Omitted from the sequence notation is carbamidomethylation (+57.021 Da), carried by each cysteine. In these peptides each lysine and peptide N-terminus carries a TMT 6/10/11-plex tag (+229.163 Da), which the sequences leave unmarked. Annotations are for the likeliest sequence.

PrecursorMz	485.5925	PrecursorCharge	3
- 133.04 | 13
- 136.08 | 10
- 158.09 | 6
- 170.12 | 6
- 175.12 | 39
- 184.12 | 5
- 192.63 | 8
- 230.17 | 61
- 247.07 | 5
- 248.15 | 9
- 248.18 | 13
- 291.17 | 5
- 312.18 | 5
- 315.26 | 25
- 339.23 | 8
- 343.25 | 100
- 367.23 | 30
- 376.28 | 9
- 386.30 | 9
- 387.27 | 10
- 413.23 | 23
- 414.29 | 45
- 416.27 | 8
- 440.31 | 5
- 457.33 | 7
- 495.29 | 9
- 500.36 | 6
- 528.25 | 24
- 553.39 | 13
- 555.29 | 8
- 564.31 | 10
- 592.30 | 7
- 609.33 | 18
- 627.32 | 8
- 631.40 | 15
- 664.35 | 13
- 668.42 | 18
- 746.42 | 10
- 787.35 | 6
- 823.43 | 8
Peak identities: 175.12 = y1+, 312.18 = y2+, 413.23 = y3+, 528.25 = y4+, 627.32 = y5+, 787.35 = y6+, 343.25 = b1+, 440.31 = b2+, 553.39 = b3+, 668.42 = b4+, 158.09 = y1-NH3+, 315.26 = a1+, 133.04 = immonium C(cam), 230.17 = intact tag
Rank 1: IPIDCVDTHR
Posterior probability: 0.99
Modifications: only the fixed ones
Calculated mass: 1453.7550 Da
Precursor error: +0.4 ppm
Intensity explained: 54%
Bond coverage: 9 of 9

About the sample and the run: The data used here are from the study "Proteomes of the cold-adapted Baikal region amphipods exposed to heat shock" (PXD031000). The sample: organism: Eulimnogammarus cyaneus; material: whole body; mixed conditions: heat shock (24.6 °C, 24 h), control 6 °C before and after exposition, pooled reference. Digested with trypsin. The spectra were recorded on Q Exactive. Fragments with a clear isotope pattern were recalculated as singly charged ions.